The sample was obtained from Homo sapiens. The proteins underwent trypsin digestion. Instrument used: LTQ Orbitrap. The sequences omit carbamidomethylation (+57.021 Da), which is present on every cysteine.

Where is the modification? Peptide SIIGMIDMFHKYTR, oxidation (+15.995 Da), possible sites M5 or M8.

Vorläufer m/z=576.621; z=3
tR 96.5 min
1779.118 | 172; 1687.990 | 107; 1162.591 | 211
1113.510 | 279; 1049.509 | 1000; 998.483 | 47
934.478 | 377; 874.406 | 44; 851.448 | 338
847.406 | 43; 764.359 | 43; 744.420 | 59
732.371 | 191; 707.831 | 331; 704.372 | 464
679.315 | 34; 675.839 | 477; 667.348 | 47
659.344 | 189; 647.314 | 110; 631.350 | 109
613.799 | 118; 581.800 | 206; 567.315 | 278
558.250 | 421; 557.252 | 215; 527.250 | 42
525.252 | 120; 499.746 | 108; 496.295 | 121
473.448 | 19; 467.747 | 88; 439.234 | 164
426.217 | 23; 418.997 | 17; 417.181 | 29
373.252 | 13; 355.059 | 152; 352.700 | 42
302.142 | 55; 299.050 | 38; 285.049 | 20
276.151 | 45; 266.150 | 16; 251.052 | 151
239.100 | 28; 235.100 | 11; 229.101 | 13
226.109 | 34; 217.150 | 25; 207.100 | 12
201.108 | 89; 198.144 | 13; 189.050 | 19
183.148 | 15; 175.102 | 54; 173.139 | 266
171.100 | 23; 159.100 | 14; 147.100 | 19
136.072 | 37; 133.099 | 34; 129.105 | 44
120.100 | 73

The residue carrying it is M8: SIIGMIDM[Oxidation]FHKYTR. Putting the modification on M8 matches y8^2+ at 557.252, y9^2+ at 613.799 and y8 at 1113.510; putting it on M5 does not.

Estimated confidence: 99%
Assignments: [(439.23, "y3"), (567.32, "y4"), (704.37, "y5"), (352.70, "y5^2+"), (851.45, "y6"), (998.48, "y7"), (499.75, "y7^2+"), (1113.51, "y8"), (557.25, "y8^2+"), (613.80, "y9^2+"), (679.32, "y10^2+"), (707.83, "y11^2+"), (764.36, "y12^2+"), (934.48, "y7-CH4SO"), (467.75, "y7-CH4SO^2+"), (1049.51, "y8-CH4SO"), (1162.59, "y9-CH4SO"), (581.80, "y9-CH4SO^2+"), (732.37, "y12-CH4SO^2+"), (417.18, "internal GMID")]